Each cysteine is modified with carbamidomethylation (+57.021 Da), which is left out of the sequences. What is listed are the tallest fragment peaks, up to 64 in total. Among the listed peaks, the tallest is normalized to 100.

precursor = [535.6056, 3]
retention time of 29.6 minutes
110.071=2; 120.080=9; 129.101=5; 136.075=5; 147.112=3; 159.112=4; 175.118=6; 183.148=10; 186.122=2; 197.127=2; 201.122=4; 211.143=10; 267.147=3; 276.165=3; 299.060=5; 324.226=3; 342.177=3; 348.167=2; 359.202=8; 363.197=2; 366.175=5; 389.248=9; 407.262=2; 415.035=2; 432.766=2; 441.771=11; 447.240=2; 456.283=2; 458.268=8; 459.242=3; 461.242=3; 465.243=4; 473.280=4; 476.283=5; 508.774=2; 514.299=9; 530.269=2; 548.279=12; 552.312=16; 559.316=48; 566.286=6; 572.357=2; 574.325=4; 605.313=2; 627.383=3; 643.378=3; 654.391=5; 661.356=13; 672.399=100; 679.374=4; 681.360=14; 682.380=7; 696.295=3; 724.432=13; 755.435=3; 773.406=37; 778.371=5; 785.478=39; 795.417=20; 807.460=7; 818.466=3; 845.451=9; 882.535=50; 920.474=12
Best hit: EVHVTLMNEYITR - 0.99
Formula: C70H113N19O22S
Precursor mass error: -4.9 ppm
Source protein: Mitochondrial-processing peptidase subunit alpha (PPAR00522_LOCUS2556, A0A7S0UQ24)
Residues: 195-207
Precursor neutral mass: 1603.795 Da
Residues whose order the peaks leave open: E1-H3, M7-N8
Peak labels:
y4: 552.312
y5: 681.360
b5-18: 548.279
y3: 389.248
y1: 175.118
b5: 566.286
y6-17: 778.371
immonium Y: 136.075
b3: 366.175
b6: 679.374
a2: 201.122
b4: 465.243
y2: 276.165
y3-18^2: 186.122
immonium H: 110.071
b3-18: 348.167

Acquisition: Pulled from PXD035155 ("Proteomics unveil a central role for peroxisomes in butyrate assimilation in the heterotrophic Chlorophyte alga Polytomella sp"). Sample source (organism): Polytomella sp. SAG 198.80. Sample details: strain: SAG 198.80; material: cells; medium: HAP medium with acetate (1 gC/L); time: exponential growth phase. Digestion: trypsin. The instrument was Q Exactive HF.